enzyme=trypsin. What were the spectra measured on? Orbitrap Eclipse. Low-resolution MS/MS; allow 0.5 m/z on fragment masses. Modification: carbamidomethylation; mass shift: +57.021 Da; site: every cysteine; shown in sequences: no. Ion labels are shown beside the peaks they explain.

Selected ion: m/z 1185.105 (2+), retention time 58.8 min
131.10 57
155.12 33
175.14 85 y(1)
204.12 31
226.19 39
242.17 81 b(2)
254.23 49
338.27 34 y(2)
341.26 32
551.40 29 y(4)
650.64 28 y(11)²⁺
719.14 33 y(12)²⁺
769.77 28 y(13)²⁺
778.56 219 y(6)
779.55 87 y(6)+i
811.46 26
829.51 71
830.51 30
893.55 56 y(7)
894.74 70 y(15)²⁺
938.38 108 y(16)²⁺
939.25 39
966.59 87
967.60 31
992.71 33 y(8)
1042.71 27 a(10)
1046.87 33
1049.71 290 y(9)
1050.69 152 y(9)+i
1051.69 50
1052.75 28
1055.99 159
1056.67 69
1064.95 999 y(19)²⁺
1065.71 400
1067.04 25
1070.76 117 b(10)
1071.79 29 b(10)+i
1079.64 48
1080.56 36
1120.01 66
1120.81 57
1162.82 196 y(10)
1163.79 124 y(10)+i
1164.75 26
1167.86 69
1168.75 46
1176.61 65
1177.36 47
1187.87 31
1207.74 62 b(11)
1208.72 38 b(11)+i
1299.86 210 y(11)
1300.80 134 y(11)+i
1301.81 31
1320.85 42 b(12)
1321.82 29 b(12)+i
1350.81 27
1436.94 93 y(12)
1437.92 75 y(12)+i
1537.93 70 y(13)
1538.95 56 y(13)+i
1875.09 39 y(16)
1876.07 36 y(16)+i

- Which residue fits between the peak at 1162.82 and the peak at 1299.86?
  Gap: 137.04 | Match: histidine (H) | Residue mass: 137.06

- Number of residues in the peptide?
  The peptide has 21 residues.

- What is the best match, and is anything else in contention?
  LQPGVSSYTHHIGVDNLNVYR
Match confidence: 99%

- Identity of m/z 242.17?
  Peak m/z 242.17 -> b(2): the first 2 residues (LQ), charge 1+.

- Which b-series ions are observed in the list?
  b2, b10, b11 and b12.

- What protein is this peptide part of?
  Thioredoxin domain-containing protein (TGME49_201800, A0A125YM53), residues 241 to 261.